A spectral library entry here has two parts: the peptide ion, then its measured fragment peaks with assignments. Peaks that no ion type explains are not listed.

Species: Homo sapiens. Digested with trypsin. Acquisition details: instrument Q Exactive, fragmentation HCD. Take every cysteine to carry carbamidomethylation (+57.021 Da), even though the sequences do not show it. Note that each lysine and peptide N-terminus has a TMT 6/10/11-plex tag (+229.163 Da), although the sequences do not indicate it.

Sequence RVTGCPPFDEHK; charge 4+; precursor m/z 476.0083
133.043:5.2% (imm C(cam))
193.639:5.1% (b1++)
230.170:49.4% (whole tag)
234.168:3.6% (b2-H2O++)
249.098:12.9% (int(EH-H2O))
257.171:40.2% (y2++)
267.108:5.5% (int(EH))
312.687:24.4% (y3-H2O++)
321.691:3.0% (y3++)
322.208:4.7% (b4++)
342.181:3.1% (int(PPF))
360.155:9.4% (int(PFD))
376.275:96.1% (y1)
402.223:100.0% (b5++)
450.749:30.7% (b6++)
457.208:28.4% (int(PPFD))
468.312:4.6% (b2-NH3)
499.276:14.3% (b7++)
501.265:7.4% (y6++)
513.334:23.9% (y2)
549.792:7.0% (y7++)
569.359:5.8% (b3-NH3)
572.809:5.4% (b8++)
586.250:1.9% (int(PPFDE))
624.365:5.9% (y3-H2O)
626.382:8.4% (b4-NH3)
630.323:51.1% (b9++)
642.377:6.5% (y3)
643.408:3.6% (b4)
694.845:5.9% (b10++)
757.405:6.9% (y4)
775.443:10.2% (a5)
786.412:10.3% (b5-NH3)
803.439:8.0% (b5)
How sure: high

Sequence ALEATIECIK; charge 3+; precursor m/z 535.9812
133.043:6.4% (imm C(cam))
187.144:3.1% (int(TI-CO))
215.140:1.8% (int(TI))
230.170:36.5% (whole tag)
243.133:1.7% (int(LE))
272.070:5.8% (int(EC-H2O))
273.212:3.1% (a1)
290.080:2.4% (int(EC))
301.207:16.7% (b1)
359.248:2.3% (y1-NH3)
376.275:100.0% (y1)
386.296:2.8% (a2)
414.291:23.9% (b2)
489.360:43.0% (y2)
515.339:5.7% (a3)
543.334:49.7% (b3)
586.374:5.2% (a4)
614.371:52.1% (b4)
649.389:30.5% (y3)
687.422:10.2% (a5)
697.408:51.2% (b5-H2O)
715.419:55.8% (b5)
760.421:7.8% (y4-H2O)
778.433:21.9% (y4)
800.504:1.5% (a6)
810.491:8.8% (b6-H2O)
828.505:7.8% (b6)
957.545:8.1% (b7)
How sure: high

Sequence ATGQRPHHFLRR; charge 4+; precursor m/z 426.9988
120.081:36.3% (imm F)
157.108:5.7% (y1-H2O)
158.092:8.2% (y1-NH3)
175.119:82.4% (y1)
207.124:6.9% (int(PH-CO))
222.655:5.0% (y3++)
230.170:59.6% (whole tag)
235.119:22.6% (int(PH))
261.160:5.7% (int(FL))
273.213:21.8% (a1)
285.135:8.9% (int(HF))
301.208:34.4% (b1)
356.206:27.4% (y5-NH3++)
364.719:31.8% (y5++)
372.224:12.0% (b5++)
402.255:23.1% (b2)
422.741:7.9% (precursor-NH3++++)
433.248:21.7% (y6++)
459.276:30.8% (b3)
481.775:42.0% (y7++)
489.277:100.0% (b7++)
557.804:20.2% (b8++)
559.341:6.9% (a4)
574.346:49.3% (y4-NH3)
587.335:22.7% (b4)
591.372:10.2% (y4)
694.379:10.7% (y11-NH3++)
711.403:12.3% (y5-NH3)
726.411:20.8% (b5-NH3)
How sure: high

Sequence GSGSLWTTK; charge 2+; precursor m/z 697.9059
230.170:100.0% (whole tag)
259.196:6.4% (a1)
287.191:17.1% (b1)
346.228:3.5% (a2)
374.224:6.0% (b2)
376.276:43.3% (y1)
431.244:3.3% (b3)
477.323:28.4% (y2)
490.283:8.3% (a4)
518.277:26.5% (b4)
578.373:24.1% (y3)
603.365:16.9% (a5)
631.363:25.3% (b5)
688.898:6.7% (precursor-H2O++)
764.450:20.7% (y4)
789.446:14.1% (a6)
817.441:17.0% (b6)
877.535:5.9% (y5)
890.490:3.5% (a7)
918.488:13.2% (b7)
1019.538:3.4% (b8)
1021.587:6.1% (y7)
How sure: high

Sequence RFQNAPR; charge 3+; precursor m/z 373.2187
120.081:70.6% (imm F)
158.092:36.1% (y1-NH3)
175.119:100.0% (y1)
193.639:24.7% (b1++)
229.130:5.9% (y4++)
230.170:89.7% (whole tag)
255.145:70.1% (y2-NH3)
272.171:78.2% (y2)
326.181:9.5% (y3-NH3)
331.202:34.8% (b3++)
343.209:39.3% (y3)
388.223:86.1% (b4++)
423.742:42.3% (b5++)
440.225:27.5% (y4-NH3)
457.252:54.9% (y4)
516.313:32.0% (b2-NH3)
533.341:51.2% (b2)
568.282:33.1% (y5-NH3)
585.308:20.0% (y5)
644.372:24.7% (b3-NH3)
732.380:20.4% (y6)
775.442:18.3% (b4)
How sure: high